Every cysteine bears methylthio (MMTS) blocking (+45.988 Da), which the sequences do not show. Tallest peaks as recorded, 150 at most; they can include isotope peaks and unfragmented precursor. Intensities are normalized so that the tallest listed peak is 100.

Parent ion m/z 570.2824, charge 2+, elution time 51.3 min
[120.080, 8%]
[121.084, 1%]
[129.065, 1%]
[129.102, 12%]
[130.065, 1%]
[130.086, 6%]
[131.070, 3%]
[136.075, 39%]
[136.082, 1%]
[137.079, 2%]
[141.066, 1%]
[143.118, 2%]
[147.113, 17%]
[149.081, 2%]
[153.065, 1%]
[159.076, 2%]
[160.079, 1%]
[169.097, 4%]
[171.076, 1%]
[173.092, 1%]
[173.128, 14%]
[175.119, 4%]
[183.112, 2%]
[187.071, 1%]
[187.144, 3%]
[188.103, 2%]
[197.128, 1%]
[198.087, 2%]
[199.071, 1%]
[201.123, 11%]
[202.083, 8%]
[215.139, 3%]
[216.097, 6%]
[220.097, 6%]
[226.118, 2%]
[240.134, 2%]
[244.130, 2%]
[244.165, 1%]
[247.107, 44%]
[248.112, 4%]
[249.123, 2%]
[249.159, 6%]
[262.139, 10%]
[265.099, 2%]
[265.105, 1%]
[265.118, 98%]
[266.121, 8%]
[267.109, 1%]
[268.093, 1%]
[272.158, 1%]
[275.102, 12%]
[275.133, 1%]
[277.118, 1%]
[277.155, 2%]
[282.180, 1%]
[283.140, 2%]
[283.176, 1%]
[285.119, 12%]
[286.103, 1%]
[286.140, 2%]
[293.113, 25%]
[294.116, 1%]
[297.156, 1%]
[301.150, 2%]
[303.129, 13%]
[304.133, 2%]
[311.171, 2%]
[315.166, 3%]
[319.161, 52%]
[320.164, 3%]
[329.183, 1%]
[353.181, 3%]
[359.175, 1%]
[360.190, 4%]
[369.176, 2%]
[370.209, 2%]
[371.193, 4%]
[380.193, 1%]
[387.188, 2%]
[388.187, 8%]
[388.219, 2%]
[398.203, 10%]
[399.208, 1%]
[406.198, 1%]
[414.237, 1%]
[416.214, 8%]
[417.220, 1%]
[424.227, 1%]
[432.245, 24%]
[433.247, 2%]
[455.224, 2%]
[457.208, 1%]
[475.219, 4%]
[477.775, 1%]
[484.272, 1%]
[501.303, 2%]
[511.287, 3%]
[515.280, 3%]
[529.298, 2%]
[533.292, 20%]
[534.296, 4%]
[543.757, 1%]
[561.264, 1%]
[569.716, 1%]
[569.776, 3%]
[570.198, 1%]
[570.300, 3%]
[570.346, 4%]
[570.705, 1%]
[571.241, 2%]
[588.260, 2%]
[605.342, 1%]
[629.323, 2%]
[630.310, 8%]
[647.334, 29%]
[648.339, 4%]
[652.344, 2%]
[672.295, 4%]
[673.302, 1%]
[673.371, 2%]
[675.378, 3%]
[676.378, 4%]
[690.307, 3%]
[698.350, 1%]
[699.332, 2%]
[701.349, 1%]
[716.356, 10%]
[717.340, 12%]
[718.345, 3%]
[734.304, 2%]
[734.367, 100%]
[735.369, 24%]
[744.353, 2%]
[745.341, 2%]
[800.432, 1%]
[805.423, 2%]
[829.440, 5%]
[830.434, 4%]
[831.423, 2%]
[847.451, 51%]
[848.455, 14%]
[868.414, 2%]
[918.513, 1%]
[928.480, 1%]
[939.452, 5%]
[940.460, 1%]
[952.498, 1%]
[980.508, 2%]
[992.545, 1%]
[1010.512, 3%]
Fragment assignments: y1 = 147.113, y2 = 262.139, y3 = 319.161, y4 = 432.245, y5 = 533.292, y6 = 647.334, y7 = 734.367, y8 = 847.451, y8²⁺ = 424.227, y9 = 1010.512, b2 = 293.113, b3 = 406.198, y1-H2O = 129.102, y1-NH3 = 130.086, y2-H2O = 244.130, y3-H2O = 301.150, y4-H2O = 414.237, y5-H2O = 515.280, y6-H2O = 629.323, y6-NH3 = 630.310, y6-H2O²⁺ = 315.166, y7-H2O = 716.356, y7-NH3 = 717.340, y7-NH3²⁺ = 359.175, y8-H2O = 829.440, b2-H2O = 275.102, b3-H2O = 388.187, b4-H2O = 475.219, b6-H2O = 690.307, a2 = 265.118, internal-LS-CO = 173.128, internal-LS-H2O = 183.112, internal-TI-CO = 187.144, internal-NT-CO = 188.103, internal-TI-H2O = 197.128, internal-NT-H2O = 198.087, internal-LS = 201.123, internal-SN = 202.083, internal-TI = 215.139, internal-NT = 216.097, internal-YL-CO = 249.159, internal-TIG = 272.158, internal-YL = 277.155, internal-SNT-H2O = 285.119, internal-IGD = 286.140, internal-SNT = 303.129, internal-NTI-H2O = 311.171, internal-NTI = 329.183, internal-TIGD = 387.188, internal-LSNT = 416.214, immonium Y = 136.075, immonium Y iso1 = 137.079, a2 iso1 = 266.121, b2 iso1 = 294.116, internal-SNT iso1 = 304.133, y3 iso1 = 320.164, internal-LSNT iso1 = 417.220, y4 iso1 = 433.247, y5 iso1 = 534.296, y6 iso1 = 648.339, y7-NH3 iso1 = 718.345, y7 iso1 = 735.369, y8 iso1 = 848.455
Peptide: EYLSNTIGDK - confident
PTMs: none | Calculated monoisotopic mass: 1138.5506 Da | Precursor mass error: -0.3 ppm | Share of listed intensity explained: 76% | Cleavages seen: 9 of 9 | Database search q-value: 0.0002 | Protein match: Ribonuclease (AXG93_1027s1120, A0A176W327)

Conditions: Source species: Marchantia polymorpha. The peptides result from digestion with trypsin. MS2 spectra: HCD, acquired on Orbitrap Exploris 480.